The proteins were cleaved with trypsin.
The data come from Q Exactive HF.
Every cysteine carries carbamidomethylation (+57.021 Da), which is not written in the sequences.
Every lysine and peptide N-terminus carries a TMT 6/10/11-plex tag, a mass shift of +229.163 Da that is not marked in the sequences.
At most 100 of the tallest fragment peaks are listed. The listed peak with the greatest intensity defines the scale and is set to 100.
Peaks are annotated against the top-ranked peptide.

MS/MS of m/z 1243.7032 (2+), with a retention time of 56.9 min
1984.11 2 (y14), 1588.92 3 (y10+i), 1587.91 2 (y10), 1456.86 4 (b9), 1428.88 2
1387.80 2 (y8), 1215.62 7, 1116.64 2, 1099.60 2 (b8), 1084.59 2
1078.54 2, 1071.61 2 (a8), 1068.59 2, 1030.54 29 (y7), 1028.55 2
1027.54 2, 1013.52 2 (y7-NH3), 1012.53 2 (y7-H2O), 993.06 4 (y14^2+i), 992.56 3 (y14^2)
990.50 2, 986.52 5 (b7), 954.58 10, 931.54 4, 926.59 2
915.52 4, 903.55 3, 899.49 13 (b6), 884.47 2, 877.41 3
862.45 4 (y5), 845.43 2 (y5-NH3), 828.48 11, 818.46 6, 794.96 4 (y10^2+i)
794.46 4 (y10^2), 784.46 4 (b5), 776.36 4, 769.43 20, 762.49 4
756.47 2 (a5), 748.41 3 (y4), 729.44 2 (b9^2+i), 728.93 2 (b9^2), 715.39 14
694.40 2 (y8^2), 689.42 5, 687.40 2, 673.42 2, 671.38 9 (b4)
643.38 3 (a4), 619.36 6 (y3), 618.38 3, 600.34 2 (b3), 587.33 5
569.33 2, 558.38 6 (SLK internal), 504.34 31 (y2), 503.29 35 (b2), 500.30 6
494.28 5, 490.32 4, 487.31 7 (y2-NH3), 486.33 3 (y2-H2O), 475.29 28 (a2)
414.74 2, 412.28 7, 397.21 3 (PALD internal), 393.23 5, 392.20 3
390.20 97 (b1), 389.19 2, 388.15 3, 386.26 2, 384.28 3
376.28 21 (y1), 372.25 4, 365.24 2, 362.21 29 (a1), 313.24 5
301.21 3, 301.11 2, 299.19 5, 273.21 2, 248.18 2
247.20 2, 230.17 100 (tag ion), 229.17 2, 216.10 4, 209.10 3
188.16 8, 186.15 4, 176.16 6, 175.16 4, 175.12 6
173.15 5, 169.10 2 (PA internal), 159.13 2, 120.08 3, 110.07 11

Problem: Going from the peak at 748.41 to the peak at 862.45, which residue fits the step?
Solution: With a residue mass of 114.04, asparagine (N) matches the gap of 114.04.

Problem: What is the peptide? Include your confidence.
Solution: CIPALDSLKPANEDQK, probability 99%

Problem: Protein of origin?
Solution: 60 kDa heat shock protein, mitochondrial (Hspd1, P63038), residues 447 to 462.

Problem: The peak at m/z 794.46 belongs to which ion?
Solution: m/z 794.46 corresponds to y10^2, i.e. the last 10 residues (SLKPANEDQK), charge 2+.

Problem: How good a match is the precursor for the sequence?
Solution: The calculated m/z comes out at 1243.6982, for an error of +4.0 ppm.

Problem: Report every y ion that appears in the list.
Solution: y1, y2, y3, y4, y5, y7, y8, y10 and y14.